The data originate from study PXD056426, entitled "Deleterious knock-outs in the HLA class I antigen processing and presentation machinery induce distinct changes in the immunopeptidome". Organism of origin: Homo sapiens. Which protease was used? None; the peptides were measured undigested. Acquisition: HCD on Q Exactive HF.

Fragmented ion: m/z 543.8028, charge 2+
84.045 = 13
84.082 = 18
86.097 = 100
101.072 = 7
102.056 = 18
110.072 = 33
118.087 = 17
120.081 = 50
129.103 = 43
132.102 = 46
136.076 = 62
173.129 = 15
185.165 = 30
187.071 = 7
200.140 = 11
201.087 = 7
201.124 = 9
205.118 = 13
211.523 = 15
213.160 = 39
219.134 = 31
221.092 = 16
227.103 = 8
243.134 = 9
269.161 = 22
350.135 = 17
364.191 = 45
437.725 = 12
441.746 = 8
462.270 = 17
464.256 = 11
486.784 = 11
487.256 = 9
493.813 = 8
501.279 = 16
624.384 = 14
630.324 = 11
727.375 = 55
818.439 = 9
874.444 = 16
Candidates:
1) YGEIKNIHL (prob. 95%)
Formula: C50H79N13O14; Precursor error: +3.8 ppm; Intensity explained: 43%; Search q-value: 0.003; Source protein: RNA-binding protein 8A (RBM8A, Q9Y5S9); Location: 96-104; Precursor neutral mass: 1085.591 Da; Stretches of unproven order: K5-I7
Assigned peaks: 84.045 immonium E-H2O; 84.082 immonium K-NH3; 86.097 immonium L/I; 102.056 immonium E; 110.072 immonium H; 132.102 y1; 136.076 immonium Y; 221.092 b2; 269.161 y2; 350.135 b3; 462.270 y8^2+; 624.384 y5; 818.439 b7
Likely also present: VLFPESPARA [z=2] - 213.160 b2; 501.279 y5; 630.324 y6; 727.375 y7; 874.444 y8